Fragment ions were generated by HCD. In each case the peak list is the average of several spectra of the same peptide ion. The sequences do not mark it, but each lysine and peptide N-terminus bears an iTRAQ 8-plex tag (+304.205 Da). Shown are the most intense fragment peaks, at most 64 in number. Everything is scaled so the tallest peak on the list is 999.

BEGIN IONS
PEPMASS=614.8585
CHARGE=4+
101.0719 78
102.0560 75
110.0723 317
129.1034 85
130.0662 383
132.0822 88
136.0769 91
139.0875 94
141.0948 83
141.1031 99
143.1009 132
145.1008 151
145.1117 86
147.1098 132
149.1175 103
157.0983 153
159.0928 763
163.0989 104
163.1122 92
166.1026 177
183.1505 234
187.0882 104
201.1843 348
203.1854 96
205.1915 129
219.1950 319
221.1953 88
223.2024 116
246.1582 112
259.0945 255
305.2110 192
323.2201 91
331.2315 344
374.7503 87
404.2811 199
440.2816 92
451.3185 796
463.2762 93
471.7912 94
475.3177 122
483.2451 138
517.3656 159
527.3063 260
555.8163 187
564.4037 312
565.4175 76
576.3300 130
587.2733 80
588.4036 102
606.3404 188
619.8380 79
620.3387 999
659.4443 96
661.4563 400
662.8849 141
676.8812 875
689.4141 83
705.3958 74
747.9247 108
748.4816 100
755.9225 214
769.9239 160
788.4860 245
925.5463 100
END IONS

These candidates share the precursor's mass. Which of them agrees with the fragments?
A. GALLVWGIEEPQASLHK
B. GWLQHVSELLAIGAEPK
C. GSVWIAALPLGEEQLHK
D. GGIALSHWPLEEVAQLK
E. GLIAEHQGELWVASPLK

GLIAEHQGELWVASPLK, listed as E. Matches (b and y ions) = 3 for A, 2 for B, 2 for C, 2 for D and 17 for E.

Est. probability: 99%
What each peak is: 101.0719 [imm Q]; 102.0560 [imm E]; 110.0723 [imm H]; 159.0928 [imm W]; 305.2110 [tag ion]; 331.2315 [y(3)^2+]; 374.7503 [y(4)^2+]; 451.3185 [y(1)]; 463.2762 [b(6)^2+]; 475.3177 [b(2)]; 527.3063 [b(7)^2+]; 555.8163 [b(8)^2+]; 564.4037 [y(2)]; 588.4036 [b(3)]; 620.3387 [b(9)^2+]; 659.4443 [b(4)]; 661.4563 [y(3)]; 676.8812 [b(10)^2+]; 748.4816 [y(4)]; 769.9239 [b(11)^2+]; 788.4860 [b(5)]; 925.5463 [b(6)]